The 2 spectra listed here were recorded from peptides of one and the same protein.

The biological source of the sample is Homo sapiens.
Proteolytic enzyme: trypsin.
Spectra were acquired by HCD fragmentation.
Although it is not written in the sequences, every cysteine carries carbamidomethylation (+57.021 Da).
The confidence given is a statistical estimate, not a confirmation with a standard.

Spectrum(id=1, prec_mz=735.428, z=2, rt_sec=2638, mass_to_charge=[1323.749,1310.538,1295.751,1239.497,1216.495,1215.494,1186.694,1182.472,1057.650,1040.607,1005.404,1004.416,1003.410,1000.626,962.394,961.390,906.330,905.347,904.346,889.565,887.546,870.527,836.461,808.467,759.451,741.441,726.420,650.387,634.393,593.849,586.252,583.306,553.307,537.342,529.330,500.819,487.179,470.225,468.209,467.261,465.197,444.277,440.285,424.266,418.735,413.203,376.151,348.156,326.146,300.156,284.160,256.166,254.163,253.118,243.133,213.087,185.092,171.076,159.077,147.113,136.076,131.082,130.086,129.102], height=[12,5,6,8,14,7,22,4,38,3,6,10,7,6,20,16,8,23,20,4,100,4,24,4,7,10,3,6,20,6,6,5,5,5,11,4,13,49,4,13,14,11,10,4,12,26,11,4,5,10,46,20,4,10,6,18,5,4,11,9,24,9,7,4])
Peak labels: 147.11 y_1 +K; 440.29 y_4 +PPV; 537.34 y_5 +P; 634.39 y_6 +P; 887.55 y_8 +PR; 444.28 y_8^2; 1000.63 y_9 +L; 500.82 y_9^2; 1057.65 y_10 +G; 529.33 y_10^2; 1186.69 y_11 +E; 593.85 y_11^2; 650.39 y_12^2 +L; 171.08 b_2 +[+42.0106]-GA; 284.16 b_3 +L; 413.20 b_4 +E; 470.23 b_5 +G; 583.31 b_6 +L; 836.46 b_8 +PR; 418.74 b_8^2; 467.26 b_9^2 +P; 1323.75 b_13; 129.10 y_1-H2O; 130.09 y_1-NH3; 870.53 y_8-NH3; 256.17 a_3; 808.47 a_8; 1295.75 a_13; 726.42 p-H2O^2; 243.13 LE internal; 254.16 PR internal; 300.16 LEG internal; 424.27 GLPR internal
What it could be:
1. [+42.0106]-GALEGLPRPPPPVK (confident)

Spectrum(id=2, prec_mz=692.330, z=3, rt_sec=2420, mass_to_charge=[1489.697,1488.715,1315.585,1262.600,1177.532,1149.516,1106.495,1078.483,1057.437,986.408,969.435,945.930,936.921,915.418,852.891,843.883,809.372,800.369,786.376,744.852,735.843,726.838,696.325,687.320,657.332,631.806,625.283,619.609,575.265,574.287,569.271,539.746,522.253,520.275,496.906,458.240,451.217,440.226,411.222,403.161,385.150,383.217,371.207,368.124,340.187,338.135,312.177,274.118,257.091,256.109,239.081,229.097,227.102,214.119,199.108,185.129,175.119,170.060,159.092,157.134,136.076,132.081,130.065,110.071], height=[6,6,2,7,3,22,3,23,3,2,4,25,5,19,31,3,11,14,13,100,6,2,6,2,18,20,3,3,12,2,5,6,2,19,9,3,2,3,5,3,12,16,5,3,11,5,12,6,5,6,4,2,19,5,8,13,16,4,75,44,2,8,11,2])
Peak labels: 175.12 y_1 +R; 312.18 y_2 +H; 383.22 y_3 +A; 520.28 y_4 +H; 657.33 y_5 +H; 786.38 y_6 +E; 915.42 y_7 +E; 1078.48 y_8 +Y; 539.75 y_8^2; 1149.52 y_9 +A; 575.27 y_9^2; 1262.60 y_10 +L; 631.81 y_10^2; 696.33 y_11^2 +E; 744.85 y_12^2 +P; 809.37 y_13^2 +Q[+0.9840]; 852.89 y_14^2 +S; 945.93 y_15^2 +W; 185.13 b_2 +AI; 371.21 b_3 +W; 458.24 b_4 +S; 687.32 y_11-H2O^2; 735.84 y_12-H2O^2; 800.37 y_13-H2O^2; 843.88 y_14-H2O^2; 936.92 y_15-H2O^2; 440.23 b_4-H2O; 569.27 b_5-H2O; 157.13 a_2; 199.11 Q[+0.9840]P-CO internal; 227.10 Q[+0.9840]P internal; 256.11 WS-H2O internal; 274.12 WS internal; 340.19 PEL internal; 385.15 WSQ[+0.9840]-H2O internal; 403.16 WSQ[+0.9840] internal; 411.22 PELA internal; 574.29 PELAY internal; 110.07 imm. H; 136.08 imm. Y; 159.09 imm. W
What it could be:
1. AIWSQ[+0.9840]PELAYEEHHAHR (confident)

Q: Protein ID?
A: Xaa-Arg dipeptidase (PM20D2, Q8IYS1).

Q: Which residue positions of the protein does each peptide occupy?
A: AIWSQPELAYEEHHAHR (44-60), GALEGLPRPPPPVK (142-155).

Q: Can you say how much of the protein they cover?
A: 31 of the 436 residues, or 7%.